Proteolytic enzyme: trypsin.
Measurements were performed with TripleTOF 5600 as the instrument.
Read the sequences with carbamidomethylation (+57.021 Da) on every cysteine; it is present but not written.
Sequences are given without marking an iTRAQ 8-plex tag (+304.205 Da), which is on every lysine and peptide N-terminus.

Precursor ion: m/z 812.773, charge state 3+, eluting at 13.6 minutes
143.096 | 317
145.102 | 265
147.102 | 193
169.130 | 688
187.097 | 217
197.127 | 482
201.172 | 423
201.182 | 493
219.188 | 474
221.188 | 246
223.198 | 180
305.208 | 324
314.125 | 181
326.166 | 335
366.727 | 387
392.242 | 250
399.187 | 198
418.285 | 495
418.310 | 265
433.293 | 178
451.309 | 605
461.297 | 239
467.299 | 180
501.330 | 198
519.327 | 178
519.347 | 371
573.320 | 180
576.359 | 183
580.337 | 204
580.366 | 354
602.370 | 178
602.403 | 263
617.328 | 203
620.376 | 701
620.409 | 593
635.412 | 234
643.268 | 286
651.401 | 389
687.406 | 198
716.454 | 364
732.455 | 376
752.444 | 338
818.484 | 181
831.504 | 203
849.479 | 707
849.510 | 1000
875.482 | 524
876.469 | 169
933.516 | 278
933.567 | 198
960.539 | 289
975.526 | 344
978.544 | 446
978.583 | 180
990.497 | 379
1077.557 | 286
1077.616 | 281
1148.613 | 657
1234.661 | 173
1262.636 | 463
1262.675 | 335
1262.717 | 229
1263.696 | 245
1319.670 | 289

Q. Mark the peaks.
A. 580.37 = y2; 651.40 = y3; 752.44 = y4; 849.51 = y5; 978.54 = y6; 1077.62 = y7; 519.35 = b2; 818.48 = b5; 933.52 = b6; 1077.56 = b8; 1148.61 = b9; 1262.64 = b10; 831.50 = y5-H2O; 960.54 = y6-H2O; 501.33 = b2-H2O; 602.37 = b3-H2O; 1234.66 = a10; 399.19 = int EPTA

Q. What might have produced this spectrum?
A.
1. LTTPTDSGANPVEPTAEK	confident, 99%

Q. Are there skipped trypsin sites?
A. It has none.

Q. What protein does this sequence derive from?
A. RanBD1 domain-containing protein (Ahy_A07g037366, A0A445CIJ3), residues 75 to 92.